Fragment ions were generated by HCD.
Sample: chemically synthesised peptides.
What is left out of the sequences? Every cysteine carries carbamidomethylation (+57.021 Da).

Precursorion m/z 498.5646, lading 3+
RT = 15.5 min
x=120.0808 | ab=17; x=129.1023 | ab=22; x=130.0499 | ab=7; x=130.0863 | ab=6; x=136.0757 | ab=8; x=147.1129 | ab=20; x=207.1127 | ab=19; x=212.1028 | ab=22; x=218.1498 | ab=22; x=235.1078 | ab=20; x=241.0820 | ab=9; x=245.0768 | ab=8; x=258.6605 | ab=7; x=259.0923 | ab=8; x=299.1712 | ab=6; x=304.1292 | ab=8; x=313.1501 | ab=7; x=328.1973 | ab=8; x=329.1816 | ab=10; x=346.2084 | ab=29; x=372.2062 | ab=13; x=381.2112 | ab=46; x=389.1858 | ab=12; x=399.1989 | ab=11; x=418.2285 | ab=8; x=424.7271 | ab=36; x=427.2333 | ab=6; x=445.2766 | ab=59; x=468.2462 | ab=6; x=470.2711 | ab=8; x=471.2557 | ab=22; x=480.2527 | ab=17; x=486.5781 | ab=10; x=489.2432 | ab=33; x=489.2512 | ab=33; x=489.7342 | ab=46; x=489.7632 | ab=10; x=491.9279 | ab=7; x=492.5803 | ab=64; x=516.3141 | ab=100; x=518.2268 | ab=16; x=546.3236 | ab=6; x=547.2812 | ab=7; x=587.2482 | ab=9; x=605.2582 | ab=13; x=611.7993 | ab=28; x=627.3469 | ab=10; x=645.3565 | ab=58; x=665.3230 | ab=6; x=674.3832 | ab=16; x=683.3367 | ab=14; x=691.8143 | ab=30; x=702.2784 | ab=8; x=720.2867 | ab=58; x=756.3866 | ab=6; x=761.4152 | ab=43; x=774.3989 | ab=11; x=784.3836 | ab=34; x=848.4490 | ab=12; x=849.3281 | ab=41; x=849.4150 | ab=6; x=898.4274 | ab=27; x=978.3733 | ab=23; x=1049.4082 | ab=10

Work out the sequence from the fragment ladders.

The neutral mass is 1492.672 Da for the 3+ precursor at m/z 498.5646.

y ladder from the C-terminus, baseline water + proton = 19.018:
y1 147.1129: +128.0951 = K
y2 218.1498: +71.0369 = A
y3 346.2084: +128.0586 = Q
y4 445.2766: +99.0682 = V
y5 516.3141: +71.0375 = A
y6 645.3565: +129.0424 = E
y7 774.3989: +129.0424 = E
Last y ion to MH+: 719.28 = an unread stretch

b series read N-terminus first; origin at a proton (1.007):
b(n) 389.1858: +388.1785 = an unread stretch
b(n) 518.2268: +129.0410 = E
b(n) 605.2582: +87.0314 = S
b(n) 720.2867: +115.0285 = D
b(n) 849.3281: +129.0414 = E
b(n) 978.3733: +129.0452 = E
b(n) 1049.4082: +71.0349 = A

So far the sequence reads [388.1785]ESDEEAVQAK, with masses in place of the unread parts.

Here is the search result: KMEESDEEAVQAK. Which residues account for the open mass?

KME weighs 388.178, for the gap of 388.1785.
Its calculated mass is 1492.672 Da, and the precursor gives 1492.672.

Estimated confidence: 99%
Interpreted peaks:
ion	m/z
y1 +K	147.1129
y2 +A	218.1498
y3 +Q	346.2084
y4 +V	445.2766
y5 +A	516.3141
y5++	258.6605
y6 +E	645.3565
y7 +E	774.3989
b3 +KME	389.1858
b4 +E	518.2268
b5 +S	605.2582
b6 +D	720.2867
b7 +E	849.3281
b8 +E	978.3733
b9 +A	1049.4082
y1-H2O	129.1023
y1-NH3	130.0863
y3-H2O	328.1973
y3-NH3	329.1816
y6-H2O	627.3469
y7-H2O	756.3866
b5-H2O	587.2482
b6-H2O	702.2784
EE-H2O internal	241.0820
DE internal	245.0768
EE internal	259.0923
AVQ internal	299.1712